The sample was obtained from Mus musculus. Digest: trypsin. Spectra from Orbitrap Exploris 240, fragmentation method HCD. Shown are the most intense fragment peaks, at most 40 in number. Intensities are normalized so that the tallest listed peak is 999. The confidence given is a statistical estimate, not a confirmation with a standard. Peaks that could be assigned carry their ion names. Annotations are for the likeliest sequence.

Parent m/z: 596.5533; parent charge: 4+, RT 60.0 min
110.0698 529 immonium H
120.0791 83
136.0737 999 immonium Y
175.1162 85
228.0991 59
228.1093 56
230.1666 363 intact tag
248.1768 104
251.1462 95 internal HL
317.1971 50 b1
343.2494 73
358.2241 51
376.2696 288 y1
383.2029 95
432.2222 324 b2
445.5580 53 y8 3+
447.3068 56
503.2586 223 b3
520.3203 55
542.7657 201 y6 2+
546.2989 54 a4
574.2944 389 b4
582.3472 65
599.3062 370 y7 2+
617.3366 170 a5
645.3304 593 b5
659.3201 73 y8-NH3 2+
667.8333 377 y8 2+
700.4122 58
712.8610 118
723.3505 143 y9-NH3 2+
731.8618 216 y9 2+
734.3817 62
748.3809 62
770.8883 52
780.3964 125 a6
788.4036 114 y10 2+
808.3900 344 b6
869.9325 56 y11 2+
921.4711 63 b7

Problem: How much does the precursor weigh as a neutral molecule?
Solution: 2382.184 Da; that is (m/z − 1.00728) times 4.

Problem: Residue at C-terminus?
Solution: Lysine, i.e. K.

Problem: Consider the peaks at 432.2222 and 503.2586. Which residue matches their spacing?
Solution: Difference 71.0364, in line with alanine (A) (residue mass 71.0371).

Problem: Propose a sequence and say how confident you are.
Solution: [+229.1629]-SN[+0.9840]AAAYLQHLC[+57.0215]YRNDK[+229.1629]
Confidence: 0.99

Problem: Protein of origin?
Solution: Catenin delta-1 (Ctnnd1, P30999), residues 384 to 399; it is shared, with other genes numbering 2.